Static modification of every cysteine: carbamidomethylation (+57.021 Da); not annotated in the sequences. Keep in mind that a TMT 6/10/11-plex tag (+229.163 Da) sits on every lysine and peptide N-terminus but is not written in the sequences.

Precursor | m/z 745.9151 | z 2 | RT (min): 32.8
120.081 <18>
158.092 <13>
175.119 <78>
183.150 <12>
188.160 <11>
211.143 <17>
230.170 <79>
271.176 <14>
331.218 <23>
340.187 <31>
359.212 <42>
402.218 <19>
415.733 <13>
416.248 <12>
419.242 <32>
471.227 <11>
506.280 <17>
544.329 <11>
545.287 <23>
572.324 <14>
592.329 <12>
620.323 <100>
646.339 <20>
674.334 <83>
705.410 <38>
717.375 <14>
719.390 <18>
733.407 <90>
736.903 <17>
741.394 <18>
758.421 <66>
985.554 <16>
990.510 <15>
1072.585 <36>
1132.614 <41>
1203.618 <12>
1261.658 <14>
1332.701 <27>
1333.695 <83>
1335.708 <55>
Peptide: EFNIPLEMLR, 0.99
Chemical formula: C65[13C]4H112N15[15N]O18S
Intensity explained: 67%
Cleavages seen: 7 of 9
Protein's organism: Gallus gallus
Order not fixed by the main ion series: P5-E7
Peak identities: 175.12 is y(1), 419.24 is y(3), 758.42 is y(6), 985.55 is y(8), 1132.61 is y(9), 359.21 is b(1), 506.28 is b(2), 620.32 is b(3), 733.41 is b(4), 1072.59 is b(7), 1203.62 is b(8), 158.09 is y(1)-NH3, 271.18 is y(2)-NH3, 402.22 is y(3)-NH3, 741.39 is y(6)-NH3, 331.22 is a(1), 592.33 is a(3), 705.41 is a(4), 736.90 is prec-H2O 2+, 183.15 is int. IP-CO, 211.14 is int. IP, 340.19 is int. PLE, 471.23 is int. PLEM, 120.08 is imm. F, 230.17 is cleaved tag

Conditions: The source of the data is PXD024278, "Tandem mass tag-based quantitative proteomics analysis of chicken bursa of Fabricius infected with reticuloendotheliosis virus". Organism of origin: Gallus gallus. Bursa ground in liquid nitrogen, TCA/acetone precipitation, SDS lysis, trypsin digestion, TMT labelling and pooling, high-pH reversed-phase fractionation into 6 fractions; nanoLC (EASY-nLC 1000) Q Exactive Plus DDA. Recorded for this sample: strain: specific-pathogen-free chicken; material: bursa of Fabricius; fraction: 5. The peptides come from proteins digested with trypsin. Spectra from Q Exactive Plus, fragmentation method HCD.